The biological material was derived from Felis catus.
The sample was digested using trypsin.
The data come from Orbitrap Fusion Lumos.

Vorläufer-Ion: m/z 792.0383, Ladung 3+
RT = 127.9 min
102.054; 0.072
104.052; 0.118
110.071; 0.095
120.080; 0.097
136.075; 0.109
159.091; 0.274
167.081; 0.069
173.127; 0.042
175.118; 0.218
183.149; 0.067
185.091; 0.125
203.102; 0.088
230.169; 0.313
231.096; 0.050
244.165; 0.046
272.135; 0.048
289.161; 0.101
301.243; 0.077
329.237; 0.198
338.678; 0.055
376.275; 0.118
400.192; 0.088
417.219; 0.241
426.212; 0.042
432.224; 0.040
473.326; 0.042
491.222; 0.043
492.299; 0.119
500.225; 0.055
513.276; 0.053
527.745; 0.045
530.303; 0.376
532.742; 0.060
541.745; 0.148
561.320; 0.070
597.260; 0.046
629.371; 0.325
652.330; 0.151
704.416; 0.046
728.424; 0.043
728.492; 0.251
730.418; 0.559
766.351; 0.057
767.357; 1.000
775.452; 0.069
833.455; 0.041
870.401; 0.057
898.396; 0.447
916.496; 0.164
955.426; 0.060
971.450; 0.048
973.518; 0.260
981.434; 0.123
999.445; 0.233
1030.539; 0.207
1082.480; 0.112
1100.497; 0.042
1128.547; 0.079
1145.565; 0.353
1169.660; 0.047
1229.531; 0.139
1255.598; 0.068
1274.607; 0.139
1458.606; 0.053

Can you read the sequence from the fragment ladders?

Precursor m/z 792.0383, charge 3+, neutral mass 2373.093 Da.

y ladder, read from the C-terminal end, beginning with water plus a proton (19.018):
y1 175.118: +156.100 = R
y2 289.161: +114.043 = N
y3 417.219: +128.058 = Q
y4 530.303: +113.084 = L/I
y5 629.371: +99.068 = V
y6 730.418: +101.047 = T
y7 916.496: +186.078 = W
y8 973.518: +57.022 = G
y9 1030.539: +57.021 = G
y10 1145.565: +115.026 = a mass that would fit D
y11 1274.607: +129.042 = E
The gap from the last y ion to the whole peptide (MH+) is 1099.49, which corresponds to an unread stretch

The b ions, taken from the N-terminus, build up from a proton (1.007):
b1 329.237: +328.230 = V with the terminal +229.16
b2 492.299: +163.062 = Y
b3 652.330: +160.031 = C(+57.02)
b4 767.357: +115.027 = D
b5 898.396: +131.039 = M
b6 999.445: +101.049 = T
b7 1100.497: +101.052 = T
b8 1229.531: +129.034 = E
b 1458.606: +229.075 = perhaps D + N (order unknown)

Together the steps give [TMT6plex]-VYC[Carbamidomethyl]DMTTE[115.026]GGWTVLQNR, with each open stretch written as its mass. Each L may be isoleucine.

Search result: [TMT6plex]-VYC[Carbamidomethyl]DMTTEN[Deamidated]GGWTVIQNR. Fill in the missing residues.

The gap of 115.026 is N[Deamidated], calculated 115.027.
Peptide mass: 2373.093 Da (calculated).

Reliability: near certain, 99%
Peak labels: 102.05 [imm E], 104.05 [imm M], 136.08 [imm Y], 159.09 [imm W], 175.12 [y1], 185.09 [internal-TT-H2O], 203.10 [internal-TT], 230.17 [intact tag], 231.10 [internal-TE], 272.14 [y2-NH3], 289.16 [y2], 301.24 [a1], 329.24 [b1], 400.19 [y3-NH3], 417.22 [y3], 492.30 [b2], 513.28 [y4-NH3], 530.30 [y4], 629.37 [y5], 652.33 [b3], 730.42 [y6], 767.36 [b4], 870.40 [a5], 898.40 [b5], 916.50 [y7], 971.45 [a6], 973.52 [y8], 981.43 [b6-H2O], 999.45 [b6], 1030.54 [y9], 1082.48 [b7-H2O], 1100.50 [b7], 1128.55 [y10-NH3], 1145.57 [y10], 1229.53 [b8], 1274.61 [y11], 1458.61 [b11]